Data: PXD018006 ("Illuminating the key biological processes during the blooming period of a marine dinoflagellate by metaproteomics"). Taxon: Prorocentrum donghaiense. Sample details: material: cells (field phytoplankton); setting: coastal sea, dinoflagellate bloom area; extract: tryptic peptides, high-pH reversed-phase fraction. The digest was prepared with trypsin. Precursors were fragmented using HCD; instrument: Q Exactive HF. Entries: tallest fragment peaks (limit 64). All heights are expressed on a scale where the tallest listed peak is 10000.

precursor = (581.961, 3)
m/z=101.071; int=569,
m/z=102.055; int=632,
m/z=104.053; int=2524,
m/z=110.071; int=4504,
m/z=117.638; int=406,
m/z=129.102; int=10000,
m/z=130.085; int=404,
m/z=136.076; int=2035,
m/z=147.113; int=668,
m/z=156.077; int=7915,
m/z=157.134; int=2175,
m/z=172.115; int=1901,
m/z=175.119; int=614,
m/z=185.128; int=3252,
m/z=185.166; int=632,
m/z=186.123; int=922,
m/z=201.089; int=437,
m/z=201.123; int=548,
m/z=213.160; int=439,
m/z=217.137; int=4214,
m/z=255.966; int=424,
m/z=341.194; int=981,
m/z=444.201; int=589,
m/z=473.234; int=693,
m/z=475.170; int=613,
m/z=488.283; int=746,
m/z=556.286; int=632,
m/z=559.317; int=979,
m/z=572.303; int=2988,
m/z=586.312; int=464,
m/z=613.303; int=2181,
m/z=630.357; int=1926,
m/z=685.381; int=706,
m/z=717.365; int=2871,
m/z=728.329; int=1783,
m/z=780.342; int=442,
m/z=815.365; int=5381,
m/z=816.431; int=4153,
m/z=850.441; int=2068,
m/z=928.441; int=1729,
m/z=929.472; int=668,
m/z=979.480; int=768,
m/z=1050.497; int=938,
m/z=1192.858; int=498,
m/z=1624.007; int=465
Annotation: y1+ = 156.077, y3+ = 341.194, y5+ = 556.286, y6+ = 613.303, y7+ = 728.329, y8+ = 815.365, y9+ = 928.441, b7+ = 717.365, b8+ = 816.431, a2+ = 217.137, internal VL-CO = 185.166, internal KG = 186.123, internal LS = 201.123, internal VL = 213.160, imm. Q = 101.071, imm. E = 102.055, imm. M = 104.053, imm. H = 110.071
Leading candidate: MLKGETGVLSDGSQGKH (prob. 99%)
PTMs: none; Share of listed intensity explained: 53%; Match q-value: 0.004; Neutral mass: 1742.861 Da; Order not shown by the fragments: M1-G7, S13-Q14, G15-K16
Probable second peptide in the scan: IAEGYAAAGAAAK, 2+, precursor 582.31. Ions: y1+ = 147.113, b2+ = 185.128, y6+ = 488.283, y7+ = 559.317, y8+ = 630.357, y10+ = 850.441, y11+ = 979.480